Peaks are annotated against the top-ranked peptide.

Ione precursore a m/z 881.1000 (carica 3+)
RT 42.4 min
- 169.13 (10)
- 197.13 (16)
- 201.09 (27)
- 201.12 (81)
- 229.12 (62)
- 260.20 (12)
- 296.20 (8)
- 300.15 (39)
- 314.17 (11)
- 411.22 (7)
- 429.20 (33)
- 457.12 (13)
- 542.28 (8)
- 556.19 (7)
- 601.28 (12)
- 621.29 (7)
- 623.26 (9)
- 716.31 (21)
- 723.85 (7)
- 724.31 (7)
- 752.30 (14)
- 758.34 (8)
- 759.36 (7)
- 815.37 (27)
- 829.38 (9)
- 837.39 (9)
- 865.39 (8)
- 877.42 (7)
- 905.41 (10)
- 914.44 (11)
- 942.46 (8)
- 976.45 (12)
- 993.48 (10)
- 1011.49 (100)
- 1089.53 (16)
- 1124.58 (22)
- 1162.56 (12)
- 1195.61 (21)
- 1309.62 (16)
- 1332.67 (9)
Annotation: 169.13 -> int(PV-CO), 197.13 -> int(PV), 201.09 -> int(AE), 201.12 -> a2, 229.12 -> b2, 260.20 -> y2, 296.20 -> int(PVV), 300.15 -> b3, 314.17 -> int(LAE), 411.22 -> int(PVVD), 429.20 -> b4, 457.12 -> int(DN(-17.03)DE), 542.28 -> b5, 601.28 -> y5, 623.26 -> int(PVVDN(-17.03)D), 716.31 -> y6, 723.85 -> b12^2, 759.36 -> b13^2, 815.37 -> y7, 914.44 -> y8, 993.48 -> y9-H2O, 1011.49 -> y9, 1124.58 -> y10, 1162.56 -> b10, 1195.61 -> y11, 1309.62 -> b11, 1332.67 -> y12
Match: DLAEIFSKEEFHALPVVDN(-17.03)DELK, favoured, 70%
Precursor neutral mass: 2640.278 Da

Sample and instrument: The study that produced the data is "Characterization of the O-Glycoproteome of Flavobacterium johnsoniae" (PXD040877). Organism: Flavobacterium johnsoniae UW101. Digestion protease: trypsin. Acquisition was done on Orbitrap Fusion Lumos.